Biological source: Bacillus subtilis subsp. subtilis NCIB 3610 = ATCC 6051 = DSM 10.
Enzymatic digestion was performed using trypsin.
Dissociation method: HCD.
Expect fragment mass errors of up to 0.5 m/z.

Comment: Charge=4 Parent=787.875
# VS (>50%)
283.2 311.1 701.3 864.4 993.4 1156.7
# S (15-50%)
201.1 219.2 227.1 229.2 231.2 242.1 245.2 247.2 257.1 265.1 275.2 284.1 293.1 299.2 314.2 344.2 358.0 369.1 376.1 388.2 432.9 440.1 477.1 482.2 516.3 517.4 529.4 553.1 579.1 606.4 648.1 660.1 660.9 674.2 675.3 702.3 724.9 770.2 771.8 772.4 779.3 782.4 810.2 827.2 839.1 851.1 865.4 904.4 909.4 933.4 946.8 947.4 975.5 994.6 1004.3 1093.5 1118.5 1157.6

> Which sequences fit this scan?
  M(+15.99)YETEGFKLEDILDEYYEYGQQIKK (very high)

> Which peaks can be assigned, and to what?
[(257.1, "y2-H2O"), (275.2, "y2"), (283.2, "a2"), (293.1, "b2-H2O"), (311.1, "b2"), (388.2, "y3"), (432.9, "y7^2"), (440.1, "b3"), (516.3, "y4"), (701.3, "y6"), (702.3, "y6 M+1"), (724.9, "y11^2"), (782.4, "y12^2"), (839.1, "y13^2"), (851.1, "b14^2"), (864.4, "y7"), (865.4, "y7 M+1"), (975.5, "y8-H2O"), (993.4, "y8"), (994.6, "y8 M+1"), (1156.7, "y9"), (1157.6, "y9 M+1")]

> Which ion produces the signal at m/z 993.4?
The peak at m/z 993.4 is assigned to y8, which represents the last 8 residues (EYGQQIKK), charge 1+.

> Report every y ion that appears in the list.
y2, y3, y4, y6, y7, y8, y9, y11, y12 and y13.

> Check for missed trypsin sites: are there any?
2, namely after K8 and K24.

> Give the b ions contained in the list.
b2, b3 and b14.